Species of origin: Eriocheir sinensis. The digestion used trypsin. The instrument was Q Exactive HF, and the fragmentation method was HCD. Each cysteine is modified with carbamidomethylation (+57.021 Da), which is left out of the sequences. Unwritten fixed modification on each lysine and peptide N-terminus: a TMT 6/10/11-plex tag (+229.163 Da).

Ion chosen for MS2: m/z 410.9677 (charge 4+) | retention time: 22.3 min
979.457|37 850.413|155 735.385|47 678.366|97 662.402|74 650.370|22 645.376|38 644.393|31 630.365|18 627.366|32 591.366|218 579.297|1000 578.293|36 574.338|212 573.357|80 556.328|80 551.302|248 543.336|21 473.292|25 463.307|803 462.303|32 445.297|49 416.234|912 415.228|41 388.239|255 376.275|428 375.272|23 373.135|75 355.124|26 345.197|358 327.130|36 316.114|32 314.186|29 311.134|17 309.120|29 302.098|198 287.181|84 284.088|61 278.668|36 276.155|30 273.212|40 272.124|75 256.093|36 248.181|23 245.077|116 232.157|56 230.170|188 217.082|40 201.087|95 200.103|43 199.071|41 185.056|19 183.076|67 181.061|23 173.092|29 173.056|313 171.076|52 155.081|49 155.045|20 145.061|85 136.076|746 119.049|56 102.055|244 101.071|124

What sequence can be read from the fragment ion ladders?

For the precursor at m/z 410.9677 in charge state 4+, the neutral mass is 1639.842 Da.

y series, read from the C-terminus, starting from water plus a proton (19.018):
y1 376.275: +357.257 = K(+229.16)
y2 463.307: +87.032 = S
y3 591.366: +128.059 = Q
y4 662.402: +71.036 = A
MH+ exceeds the last y ion by 978.45, corresponding to an unassigned stretch

b ladder as read from the N-terminus, with a proton (1.007) as the base:
b1 345.197: +344.190 = D with the terminal +229.16
b2 416.234: +71.037 = A
b3 579.297: +163.063 = Y
b4 678.366: +99.069 = V
b5 735.385: +57.019 = G
b6 850.413: +115.028 = D
b7 979.457: +129.044 = E

DAYVGDEAQSK matches; calculated mass 1639.846 Da.

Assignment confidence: very high
Peak assignments: 579.297: b3; 416.234: b2; 463.307: y2; 136.076: Imm-Y; 376.275: y1; 345.197: b1; 173.056: internal-GD; 388.239: a2; 551.302: a3; 102.055: Imm-E; 591.366: y3; 574.338: y3-NH3; 302.098: internal-GDE; 230.170: cleaved tag; 850.413: b6; 101.071: Imm-Q; 245.077: internal-DE; 678.366: b4; 201.087: internal-EA; 145.061: internal-GD-CO; 287.181: y3-H2O++; 573.357: y3-H2O; 373.135: internal-GDEA; 272.124: internal-VGD; 662.402: y4; 183.076: internal-EA-H2O; 284.088: internal-GDE-H2O; 232.157: y2++; 445.297: y2-H2O; 735.385: b5; 200.103: internal-AQ; 217.082: internal-DE-CO; 645.376: y4-NH3; 979.457: b7; 316.114: internal-DEA; 644.393: y4-H2O; 173.092: internal-EA-CO; 650.370: a4